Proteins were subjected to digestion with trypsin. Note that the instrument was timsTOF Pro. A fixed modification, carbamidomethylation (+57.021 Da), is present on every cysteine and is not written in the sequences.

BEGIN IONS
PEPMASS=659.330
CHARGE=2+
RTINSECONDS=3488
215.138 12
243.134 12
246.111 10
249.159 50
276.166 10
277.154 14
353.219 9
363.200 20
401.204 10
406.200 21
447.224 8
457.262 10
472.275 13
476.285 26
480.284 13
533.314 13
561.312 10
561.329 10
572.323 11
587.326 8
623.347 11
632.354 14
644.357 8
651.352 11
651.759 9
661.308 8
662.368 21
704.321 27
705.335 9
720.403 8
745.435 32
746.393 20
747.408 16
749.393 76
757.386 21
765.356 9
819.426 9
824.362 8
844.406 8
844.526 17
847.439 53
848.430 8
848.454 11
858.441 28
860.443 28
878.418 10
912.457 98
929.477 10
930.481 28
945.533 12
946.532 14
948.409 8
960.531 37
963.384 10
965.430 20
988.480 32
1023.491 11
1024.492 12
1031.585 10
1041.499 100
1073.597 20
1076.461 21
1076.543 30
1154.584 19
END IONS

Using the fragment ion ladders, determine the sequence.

The precursor has m/z 659.330 and charge 2+, which gives a neutral mass of 1316.645 Da.

y ladder (C-terminus first), start = water + proton (19.018):
y2 276.166: +257.148 = a gap that fits E + K, or R + T (order open)
y3 363.200: +87.034 = S
y4 476.285: +113.085 = L/I
y5 662.368: +186.083 = W
y6 749.393: +87.025 = S
y7 912.457: +163.064 = Y
y8 1041.499: +129.042 = E
y9 1154.584: +113.085 = L/I
Difference between MH+ and the last y ion: 163.07 = Y

Beginning at a proton (1.007), read the b ions from the N-terminus:
b2 277.154: +276.147 = a gap that fits L/I + Y (order open)
b3 406.200: +129.046 = E

Together the steps give YLEYSWLS[257.148 Da], with each open stretch written as its mass. L = Leu or Ile.

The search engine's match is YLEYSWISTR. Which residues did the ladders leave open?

257.148 Da is TR, whose residues add up to 257.149.
Total: 1316.640 Da calculated, 1316.645 Da from the precursor.

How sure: 0.99
Fragment annotation: 249.159 -> a2, 276.166 -> y2, 277.154 -> b2, 363.200 -> y3, 406.200 -> b3, 476.285 -> y4, 644.357 -> y5-18, 662.368 -> y5, 749.393 -> y6, 824.362 -> b6-18, 912.457 -> y7, 1023.491 -> y8-18, 1024.492 -> b8-18, 1041.499 -> y8, 1154.584 -> y9